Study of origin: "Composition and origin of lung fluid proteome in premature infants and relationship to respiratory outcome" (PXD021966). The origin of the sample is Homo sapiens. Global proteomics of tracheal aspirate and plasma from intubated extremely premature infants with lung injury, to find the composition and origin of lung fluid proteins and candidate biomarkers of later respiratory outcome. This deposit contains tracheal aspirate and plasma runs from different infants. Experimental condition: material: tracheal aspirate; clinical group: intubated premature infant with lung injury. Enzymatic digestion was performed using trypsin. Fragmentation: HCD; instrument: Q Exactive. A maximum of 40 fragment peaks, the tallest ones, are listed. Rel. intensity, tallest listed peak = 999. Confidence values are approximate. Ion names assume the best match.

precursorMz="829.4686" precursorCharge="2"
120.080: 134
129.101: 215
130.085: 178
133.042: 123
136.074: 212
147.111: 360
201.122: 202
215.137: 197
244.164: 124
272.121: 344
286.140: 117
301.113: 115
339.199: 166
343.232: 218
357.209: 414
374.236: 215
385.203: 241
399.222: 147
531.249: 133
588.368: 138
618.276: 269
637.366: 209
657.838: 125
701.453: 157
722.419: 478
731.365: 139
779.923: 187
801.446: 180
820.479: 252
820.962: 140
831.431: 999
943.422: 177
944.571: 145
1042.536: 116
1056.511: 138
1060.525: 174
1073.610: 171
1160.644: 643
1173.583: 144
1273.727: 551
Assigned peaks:
129.10  y(1)-H2O
130.09  y(1)-NH3
147.11  y(1)
201.12  int(LS)
215.14  int(LT)
272.12  b(3)
286.14  int(DGI)
343.23  int(KLT)
357.21  y(4)-NH3
374.24  y(4)
385.20  b(4)
399.22  int(DGIL)
588.37  y(6)
637.37  y(12)++
701.45  y(7)
722.42  y(14)++
779.92  y(15)++
820.96  p-NH3++
944.57  y(9)
1073.61  y(10)
1160.64  y(11)
1273.73  y(12)
Candidate peptides:
* VDGILSEDKLTIGGIK - 99%
Molecular formula: C73H128N18O25 | Calculated mass: 1656.9298 Da | Precursor error: -4.3 ppm | Explained intensity: 60% | Bonds covered: 11 of 15 | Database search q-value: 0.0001 | Precursor neutral mass: 1656.923 Da | Residues the ladder does not order: D8-K9, T11-I12, G13-I15